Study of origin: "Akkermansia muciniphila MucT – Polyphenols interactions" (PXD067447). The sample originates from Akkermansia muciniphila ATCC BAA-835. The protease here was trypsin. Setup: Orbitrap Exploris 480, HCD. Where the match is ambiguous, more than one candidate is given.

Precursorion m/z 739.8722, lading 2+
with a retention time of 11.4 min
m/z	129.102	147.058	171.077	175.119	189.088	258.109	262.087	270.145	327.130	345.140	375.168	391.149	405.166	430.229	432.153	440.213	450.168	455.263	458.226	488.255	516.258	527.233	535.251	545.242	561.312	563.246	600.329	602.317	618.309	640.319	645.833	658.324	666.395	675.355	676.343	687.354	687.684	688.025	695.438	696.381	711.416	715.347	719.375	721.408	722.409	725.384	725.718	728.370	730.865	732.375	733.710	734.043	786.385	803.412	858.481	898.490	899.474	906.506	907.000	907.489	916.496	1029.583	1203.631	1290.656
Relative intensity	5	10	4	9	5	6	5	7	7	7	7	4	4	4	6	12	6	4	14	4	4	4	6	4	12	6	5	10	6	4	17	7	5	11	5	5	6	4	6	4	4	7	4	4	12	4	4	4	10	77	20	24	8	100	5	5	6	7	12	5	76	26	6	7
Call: STSC[+71.0371]LLAGNGGGSKR
Match confidence: 90%
Alternatives: none close
PTMs: propionamide on C4 | Calculated mass: 1477.7307 Da | Mass error: -0.6 ppm | Bond coverage: 9 of 14 | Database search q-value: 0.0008 | Source protein: DNA ligase (ligA, B2UL69) | Residues: 758-772 | Protein's organism: Akkermansia muciniphila
Explained peaks: 803.412: y9; 732.375: y8; 916.496: y10; 1029.583: y11; 645.833: y13^2+; 561.312: y6; 675.355: y7; 602.317: y12^2+; 730.865: prec-H2O^2+; 175.119: y1; 786.385: b8-H2O; 375.168: int(SC[+71.0371]L); 1290.656: y13; 715.347: y8-NH3; 658.324: b6-H2O; 563.246: b5; 1203.631: y12; 432.153: b4-H2O; 258.109: b3-H2O; 450.168: b4; 899.474: y10-NH3; 676.343: b6; 898.490: y10-H2O; 687.354: y14-H2O^2+; 189.088: b2; 262.087: int(SC[+71.0371]); 545.242: b5-H2O; 488.255: int(SC[+71.0371]LL); 171.077: b2-H2O